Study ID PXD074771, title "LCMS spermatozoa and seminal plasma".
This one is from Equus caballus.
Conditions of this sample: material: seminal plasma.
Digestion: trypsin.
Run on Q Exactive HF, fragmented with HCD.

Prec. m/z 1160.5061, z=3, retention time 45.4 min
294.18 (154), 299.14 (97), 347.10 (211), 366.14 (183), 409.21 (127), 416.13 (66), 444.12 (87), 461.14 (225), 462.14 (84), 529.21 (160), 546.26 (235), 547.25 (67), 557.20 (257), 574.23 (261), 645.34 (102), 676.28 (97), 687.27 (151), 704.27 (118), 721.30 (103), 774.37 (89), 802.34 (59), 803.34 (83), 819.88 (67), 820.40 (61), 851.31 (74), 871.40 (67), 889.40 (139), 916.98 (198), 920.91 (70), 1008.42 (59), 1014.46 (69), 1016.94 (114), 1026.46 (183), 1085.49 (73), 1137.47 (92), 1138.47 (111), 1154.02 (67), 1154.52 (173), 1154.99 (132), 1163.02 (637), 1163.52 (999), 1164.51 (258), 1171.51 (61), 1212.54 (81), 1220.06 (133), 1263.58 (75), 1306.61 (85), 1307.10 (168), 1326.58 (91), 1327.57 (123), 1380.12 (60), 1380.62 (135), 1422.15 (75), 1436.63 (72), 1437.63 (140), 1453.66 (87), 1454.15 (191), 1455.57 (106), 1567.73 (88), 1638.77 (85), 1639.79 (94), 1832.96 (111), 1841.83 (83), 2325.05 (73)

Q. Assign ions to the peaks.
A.
| m/z | ion |
|---|---|
| 294.18 | y2 +FK |
| 409.21 | y3 +D |
| 546.26 | y4 +H |
| 645.34 | y5 +V |
| 774.37 | y6 +E |
| 889.40 | y7 +D |
| 1026.46 | y8 +H |
| 1212.54 | y9 +W |
| 1326.58 | y10 +N |
| 1567.73 | y12 +IQ |
| 1638.77 | y13 +A |
| 819.88 | y13++ |
| 920.91 | y15++ +SD |
| 2325.05 | y19 |
| 1163.02 | y19++ |
| 1306.61 | y22++ +SSI |
| 1380.12 | y23++ +M[Oxidation] |
| 1453.66 | y24++ +F |
| 347.10 | b3 +C[Carbamidomethyl]GE |
| 461.14 | b4 +N |
| 574.23 | b5 +L |
| 721.30 | b6 +F |
| 871.40 | y7-H2O |
| 1436.63 | y11-H2O |
| 1437.63 | y11-NH3 |
| 1154.02 | y19-H2O++ |
| 444.12 | b4-NH3 |
| 557.20 | b5-NH3 |
| 704.27 | b6-NH3 |
| 851.31 | b7-NH3 |
| 1137.47 | b10-H2O |
| 1138.47 | b10-NH3 |
| 1154.52 | p-H2O+++ |
| 299.14 | internal PNS |
| 687.27 | internal PNSWSD |
| 1163.52 | y19++ 13C |
| 1380.62 | y23++ 13C |
| 1454.15 | y24++ 13C |
| 1639.79 | y13 13C |

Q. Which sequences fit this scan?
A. C[Carbamidomethyl]GENLFM[Oxidation]SSIPNSWSDAIQNWHDEVHDFK (firm)

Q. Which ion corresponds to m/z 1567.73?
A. The signal at m/z 1567.73 is annotated y12: the last 12 residues (IQNWHDEVHDFK), charge 1+.

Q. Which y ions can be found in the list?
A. y2, y3, y4, y5, y6, y7, y8, y9, y10, y12, y13, y15, y19, y22, y23 and y24.

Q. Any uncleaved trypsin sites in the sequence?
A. Zero missed sites.

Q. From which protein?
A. Cysteine-rich secretory protein 3 (CRISP3, O19010), residues 96 to 124 (shared; other genes: 1).